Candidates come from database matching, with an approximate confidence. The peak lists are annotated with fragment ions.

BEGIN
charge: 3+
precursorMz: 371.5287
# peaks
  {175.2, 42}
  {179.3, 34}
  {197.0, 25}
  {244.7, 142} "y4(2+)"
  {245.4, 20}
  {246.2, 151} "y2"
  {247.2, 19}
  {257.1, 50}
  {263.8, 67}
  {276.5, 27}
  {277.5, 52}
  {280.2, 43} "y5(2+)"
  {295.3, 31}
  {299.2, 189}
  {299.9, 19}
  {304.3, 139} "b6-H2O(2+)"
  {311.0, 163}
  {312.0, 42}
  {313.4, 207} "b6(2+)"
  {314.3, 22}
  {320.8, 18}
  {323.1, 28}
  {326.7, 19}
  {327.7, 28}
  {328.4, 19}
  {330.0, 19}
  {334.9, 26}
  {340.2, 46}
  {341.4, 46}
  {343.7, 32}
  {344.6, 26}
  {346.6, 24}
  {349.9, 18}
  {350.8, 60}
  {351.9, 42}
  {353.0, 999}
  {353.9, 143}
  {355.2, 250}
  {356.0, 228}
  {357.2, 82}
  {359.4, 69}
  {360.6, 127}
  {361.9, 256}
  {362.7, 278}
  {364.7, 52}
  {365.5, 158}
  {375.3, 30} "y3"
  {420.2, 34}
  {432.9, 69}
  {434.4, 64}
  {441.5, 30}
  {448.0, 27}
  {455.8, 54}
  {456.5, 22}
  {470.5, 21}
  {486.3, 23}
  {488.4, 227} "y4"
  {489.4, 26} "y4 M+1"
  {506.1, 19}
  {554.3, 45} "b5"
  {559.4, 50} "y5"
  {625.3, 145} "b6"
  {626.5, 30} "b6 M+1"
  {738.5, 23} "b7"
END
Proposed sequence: SSHEIALEAR [0.99]
Modifications: none | Chemical formula: C46H77N15O17 | Monoisotopic mass: 1111.5622 Da | Precursor mass error: +1.9 ppm | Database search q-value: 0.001 | Order not shown by the fragments: S1-I5, A9-R10

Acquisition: The study covers Bathymodiolus thermophilus and Bathymodiolus azoricus. The digest was prepared with trypsin. Fragment m/z values are accurate only to about 0.5.